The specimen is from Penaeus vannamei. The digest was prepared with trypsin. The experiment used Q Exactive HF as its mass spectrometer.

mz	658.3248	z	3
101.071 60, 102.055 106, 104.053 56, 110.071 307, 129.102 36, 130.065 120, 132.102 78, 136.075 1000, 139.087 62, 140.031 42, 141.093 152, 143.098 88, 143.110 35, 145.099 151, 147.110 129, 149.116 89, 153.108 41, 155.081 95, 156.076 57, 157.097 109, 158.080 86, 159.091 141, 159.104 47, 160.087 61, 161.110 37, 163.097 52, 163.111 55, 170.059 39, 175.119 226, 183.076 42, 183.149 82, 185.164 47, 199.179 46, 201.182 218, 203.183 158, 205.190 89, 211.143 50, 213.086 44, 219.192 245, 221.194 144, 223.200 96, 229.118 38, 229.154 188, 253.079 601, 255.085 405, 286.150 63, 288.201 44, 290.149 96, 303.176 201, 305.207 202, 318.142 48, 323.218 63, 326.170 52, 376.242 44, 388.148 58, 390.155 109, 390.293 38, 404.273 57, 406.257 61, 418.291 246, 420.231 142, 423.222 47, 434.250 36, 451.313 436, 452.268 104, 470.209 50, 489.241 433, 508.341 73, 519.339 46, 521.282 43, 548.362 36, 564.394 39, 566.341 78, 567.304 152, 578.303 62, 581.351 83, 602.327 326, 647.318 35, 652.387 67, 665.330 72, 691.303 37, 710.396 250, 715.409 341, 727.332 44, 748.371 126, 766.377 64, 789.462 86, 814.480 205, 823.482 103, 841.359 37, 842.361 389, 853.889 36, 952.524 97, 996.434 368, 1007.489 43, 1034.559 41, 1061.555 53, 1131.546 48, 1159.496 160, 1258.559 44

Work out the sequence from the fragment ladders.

Neutral precursor mass: 1971.953 Da, from m/z 658.3248 at charge 3+.

y ladder (C-terminus first), start = water + proton (19.018):
y1 175.119: +156.101 = R
y2 303.176: +128.057 = Q
y? 489.241: +186.065 = a gap that fits W, or A + D, or E + G (order open)
y? 602.327: +113.086 = L/I
y? 715.409: +113.082 = L/I
y? 814.480: +99.071 = V
y? 1034.559: +220.079 = a gap that fits G + Y (order open)
Difference between MH+ and the last y ion: 938.40 = a gap, left open

b series (read from the N-terminus; start 1.007, a proton):
b2 567.304: +566.297 = a gap that fits D + F, or M + M, after taking off the terminal +304.21 (order open)
b3 727.332: +160.028 = C(+57.02)
b4 842.361: +115.029 = D
b6 996.434: +154.073 = a gap that fits G + P (order open)
b7 1159.496: +163.062 = Y
b8 1258.559: +99.063 = V

Across the two ladders, b 842.361 to the complement of y 1034.559: 97.05 = P
Across the two ladders, b 996.434 to the complement of y 1034.559: 57.03 = G

Together the steps give [566.297]C[Carbamidomethyl]DPGYVLL[186.065]QR, with each open stretch written as its mass. Leu and Ile weigh the same, so both are written L.

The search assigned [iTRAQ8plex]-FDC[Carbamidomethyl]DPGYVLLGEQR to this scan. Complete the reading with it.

[iTRAQ8plex]-FD accounts for the 566.297 gap (calc. 566.301).
GE accounts for the 186.065 gap (calc. 186.064).
Total: 1971.967 Da calculated, 1971.953 Da from the precursor.

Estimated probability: 99%
Interpreted peaks:
mz,ion
101.071,immonium Q
102.055,immonium E
136.075,immonium Y
175.119,y1
286.150,y2-NH3
303.176,y2
318.142,internal PGY
489.241,y4
567.304,b2
602.327,y5
715.409,y6
727.332,b3
814.480,y7
842.361,b4
996.434,b6
1034.559,y9
1159.496,b7
1258.559,b8